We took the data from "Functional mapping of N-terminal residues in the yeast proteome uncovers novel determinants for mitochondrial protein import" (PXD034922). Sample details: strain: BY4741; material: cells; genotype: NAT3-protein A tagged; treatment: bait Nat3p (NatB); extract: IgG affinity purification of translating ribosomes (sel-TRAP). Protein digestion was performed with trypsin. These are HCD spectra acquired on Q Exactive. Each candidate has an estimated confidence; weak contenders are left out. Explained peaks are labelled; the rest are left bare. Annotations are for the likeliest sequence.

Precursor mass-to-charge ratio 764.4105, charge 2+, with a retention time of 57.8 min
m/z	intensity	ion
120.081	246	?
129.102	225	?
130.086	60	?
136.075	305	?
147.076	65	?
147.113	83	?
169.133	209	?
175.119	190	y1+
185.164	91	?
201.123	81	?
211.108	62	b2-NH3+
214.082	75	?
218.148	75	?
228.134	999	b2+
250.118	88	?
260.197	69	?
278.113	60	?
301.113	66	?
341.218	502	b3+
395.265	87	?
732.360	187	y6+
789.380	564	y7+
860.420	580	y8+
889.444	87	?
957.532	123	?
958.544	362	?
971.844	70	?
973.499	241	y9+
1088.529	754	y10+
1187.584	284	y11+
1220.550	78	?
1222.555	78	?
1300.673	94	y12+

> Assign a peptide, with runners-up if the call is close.
1) LNLVDLAGSENINR (0.99)

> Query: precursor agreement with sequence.
The theoretical value, m/z 764.4099, yields a relative error of +0.8 ppm.

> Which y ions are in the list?
y1, y6, y7, y8, y9, y10, y11 and y12.